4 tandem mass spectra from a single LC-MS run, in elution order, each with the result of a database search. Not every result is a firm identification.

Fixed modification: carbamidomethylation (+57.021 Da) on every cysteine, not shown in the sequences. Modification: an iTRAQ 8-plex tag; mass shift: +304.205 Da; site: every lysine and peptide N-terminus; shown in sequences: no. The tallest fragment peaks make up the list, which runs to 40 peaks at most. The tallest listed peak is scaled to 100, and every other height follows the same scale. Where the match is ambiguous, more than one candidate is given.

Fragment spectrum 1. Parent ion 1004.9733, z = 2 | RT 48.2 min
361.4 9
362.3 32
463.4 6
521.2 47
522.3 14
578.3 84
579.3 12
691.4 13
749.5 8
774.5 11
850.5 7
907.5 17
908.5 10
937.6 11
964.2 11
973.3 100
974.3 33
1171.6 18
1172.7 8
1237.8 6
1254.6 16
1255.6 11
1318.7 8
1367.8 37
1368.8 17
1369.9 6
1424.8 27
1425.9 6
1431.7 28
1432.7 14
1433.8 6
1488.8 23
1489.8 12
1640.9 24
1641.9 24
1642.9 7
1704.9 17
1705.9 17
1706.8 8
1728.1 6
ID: GTDIM[Oxidation]YTGTLDCWR, near certain, 99%
Calculated monoisotopic mass: 2007.9337 Da
Share of listed intensity explained: 48%
Assignments: 361.4 = y2, 362.3 = b1, 463.4 = b2, 521.2 = y3, 522.3 = y3 13C, 578.3 = b3, 579.3 = b3 13C, 691.4 = b4, 749.5 = y5, 850.5 = y6, 907.5 = y7, 908.5 = y7 13C, 1171.6 = y9, 1172.7 = y9 13C, 1318.7 = y10, 1431.7 = y11, 1432.7 = y11 13C, 1488.8 = b11, 1489.8 = b11 13C

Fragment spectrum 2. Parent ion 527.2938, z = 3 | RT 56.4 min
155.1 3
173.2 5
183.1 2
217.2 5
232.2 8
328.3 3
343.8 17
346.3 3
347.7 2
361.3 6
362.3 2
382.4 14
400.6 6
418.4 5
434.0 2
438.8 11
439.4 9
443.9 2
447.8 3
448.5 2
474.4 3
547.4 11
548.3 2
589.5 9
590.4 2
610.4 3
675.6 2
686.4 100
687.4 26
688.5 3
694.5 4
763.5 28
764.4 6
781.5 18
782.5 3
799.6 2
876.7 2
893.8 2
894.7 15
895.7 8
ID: IEFSLPDLEGR, near certain, 99%
Calculated monoisotopic mass: 1578.8560 Da
Share of listed intensity explained: 81%
Protein match: 26S proteasome regulatory subunit 7 (Psmc2, Q63347)
Location: 341-351
Assignments: 232.2 = y2, 343.8 = y6++, 361.3 = y3, 362.3 = y3 13C, 418.4 = b1, 438.8 = b5-H2O++, 447.8 = b5++, 474.4 = y4, 547.4 = b2, 548.3 = b2 13C, 589.5 = y5, 590.4 = y5 13C, 610.4 = b8++, 686.4 = y6, 687.4 = y6 13C, 694.5 = b3, 763.5 = b4-H2O, 764.4 = b4-H2O 13C, 781.5 = b4, 876.7 = b5-H2O, 894.7 = b5, 895.7 = b5 13C

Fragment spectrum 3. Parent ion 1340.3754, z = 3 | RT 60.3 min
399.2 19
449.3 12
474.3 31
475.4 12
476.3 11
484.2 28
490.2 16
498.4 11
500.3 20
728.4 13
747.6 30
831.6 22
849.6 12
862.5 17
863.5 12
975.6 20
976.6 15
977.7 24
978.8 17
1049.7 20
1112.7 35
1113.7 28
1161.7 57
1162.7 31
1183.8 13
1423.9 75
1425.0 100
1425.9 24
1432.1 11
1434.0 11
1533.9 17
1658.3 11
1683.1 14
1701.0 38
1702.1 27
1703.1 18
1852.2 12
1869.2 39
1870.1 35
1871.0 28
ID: GSITSVQAIYVPADDLTDPAPATTFAHLDATTVLSR, very likely, 90%
Calculated monoisotopic mass: 4018.0842 Da
Share of listed intensity explained: 60%
Assignments: 449.3 = b2, 474.3 = y4, 475.4 = y4 13C, 747.6 = y7, 831.6 = b6-H2O, 849.6 = b6, 862.5 = y8, 975.6 = y9, 976.6 = y9 13C, 977.7 = b7, 978.8 = b7 13C, 1112.7 = y10, 1113.7 = y10 13C, 1161.7 = b9, 1162.7 = b9 13C, 1183.8 = y11, 1423.9 = b11, 1701.0 = y16, 1702.1 = y16 13C, 1869.2 = y18, 1870.1 = y18 13C

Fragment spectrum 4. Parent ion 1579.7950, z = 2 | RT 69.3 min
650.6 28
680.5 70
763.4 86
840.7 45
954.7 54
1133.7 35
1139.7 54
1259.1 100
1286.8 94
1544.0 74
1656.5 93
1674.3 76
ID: LCYVALDFEQEMATAASSSSLEK, toss-up, 60%
Assignments: 840.7 = b4, 954.7 = y6, 1139.7 = b7, 1286.8 = b8, 1544.0 = b10

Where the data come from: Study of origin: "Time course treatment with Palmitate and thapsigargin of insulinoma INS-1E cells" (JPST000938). Species sampled: Rattus rattus. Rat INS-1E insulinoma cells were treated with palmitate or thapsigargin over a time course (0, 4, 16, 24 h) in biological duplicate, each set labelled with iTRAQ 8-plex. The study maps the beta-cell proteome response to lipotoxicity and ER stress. Experimental condition: material: INS-1E insulinoma cells; strain: INS-1E. Protease: trypsin. The spectra come from LTQ Orbitrap Velos, and fragmentation was by CID. Fragment tolerance: 0.5 m/z.